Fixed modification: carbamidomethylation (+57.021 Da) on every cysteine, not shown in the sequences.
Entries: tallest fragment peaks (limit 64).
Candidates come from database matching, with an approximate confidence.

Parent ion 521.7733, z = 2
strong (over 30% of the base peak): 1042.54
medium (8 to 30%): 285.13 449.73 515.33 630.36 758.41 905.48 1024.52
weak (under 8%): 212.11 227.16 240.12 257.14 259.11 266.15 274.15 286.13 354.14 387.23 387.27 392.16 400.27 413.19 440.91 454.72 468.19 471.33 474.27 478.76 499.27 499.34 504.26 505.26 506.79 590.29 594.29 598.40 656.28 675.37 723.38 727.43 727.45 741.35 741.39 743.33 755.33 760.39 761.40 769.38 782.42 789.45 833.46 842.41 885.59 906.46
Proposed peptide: HFQDGAVLR [almost certain]
Explained intensity: 68%
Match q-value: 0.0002
Protein match: UTP--glucose-1-phosphate uridylyltransferase (Amuc_1741, B2UMK3)
Peak identities: [(387.27, "y3"), (515.33, "y5"), (630.36, "y6"), (758.41, "y7"), (905.48, "y8"), (285.13, "b2"), (413.19, "b3"), (656.28, "b6"), (741.39, "y7-NH3"), (257.14, "a2"), (1042.54, "precursor")]

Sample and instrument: Sample from Akkermansia muciniphila ATCC BAA-835. Conditions of this sample: strain: ATCC BAA-835; treatment: monoculture; medium: BHI base medium; material: cell pellet; time: 24 h. Enzyme: trypsin. Instrument for these spectra: timsTOF Pro.